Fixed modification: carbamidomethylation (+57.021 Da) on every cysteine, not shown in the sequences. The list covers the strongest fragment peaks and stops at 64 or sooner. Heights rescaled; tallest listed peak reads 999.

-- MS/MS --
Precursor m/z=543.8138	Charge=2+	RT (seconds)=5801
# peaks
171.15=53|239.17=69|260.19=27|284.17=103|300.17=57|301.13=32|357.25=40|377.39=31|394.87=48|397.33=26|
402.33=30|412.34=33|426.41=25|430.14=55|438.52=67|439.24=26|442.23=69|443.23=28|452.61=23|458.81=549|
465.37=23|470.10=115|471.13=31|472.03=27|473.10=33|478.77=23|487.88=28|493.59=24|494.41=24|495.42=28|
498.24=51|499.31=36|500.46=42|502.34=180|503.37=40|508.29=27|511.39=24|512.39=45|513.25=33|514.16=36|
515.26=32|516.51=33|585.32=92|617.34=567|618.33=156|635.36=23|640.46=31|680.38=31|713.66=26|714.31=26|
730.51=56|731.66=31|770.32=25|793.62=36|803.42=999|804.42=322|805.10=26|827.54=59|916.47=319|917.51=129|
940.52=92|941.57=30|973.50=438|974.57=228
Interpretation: IGLWDELIK
Probability: 0.99
PTMs: none; Formula: C52H83N11O14; Theoretical neutral mass: 1085.6121 Da; Precursor error: +0.9 ppm; Matched intensity: 76%; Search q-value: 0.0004; Protein's organism: Mesomycoplasma hyopneumoniae; Observed mass: 1085.613 Da; Residues the ladder does not order: none
Peak identities: 171.15 -> b2, 260.19 -> y2, 284.17 -> b3, 442.23 -> a4, 458.81 -> y7(2+), 470.10 -> b4, 471.13 -> b4 M+1, 502.34 -> y4, 503.37 -> y4 M+1, 585.32 -> b5, 617.34 -> y5, 618.33 -> y5 M+1, 714.31 -> b6, 803.42 -> y6, 804.42 -> y6 M+1, 827.54 -> b7, 916.47 -> y7, 917.51 -> y7 M+1, 940.52 -> b8, 941.57 -> b8 M+1, 973.50 -> y8, 974.57 -> y8 M+1

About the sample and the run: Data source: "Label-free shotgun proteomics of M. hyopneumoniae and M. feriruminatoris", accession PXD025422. The study's record names Mesomycoplasma hyopneumoniae 232 and Mycoplasma feriruminatoris. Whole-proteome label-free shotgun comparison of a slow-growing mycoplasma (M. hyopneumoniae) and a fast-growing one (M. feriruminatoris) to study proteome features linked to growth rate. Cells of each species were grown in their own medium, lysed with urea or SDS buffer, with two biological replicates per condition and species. Sample details: strain: 232; material: cells; medium: Hayflick medium without glucose with 0.5% sodium pyruvate; time: 48 h growth. The protease used was trypsin. For these measurements the instrument was LTQ Orbitrap Velos and fragmentation was done by CID. Fragment masses are of low resolution, good to about 0.5 m/z.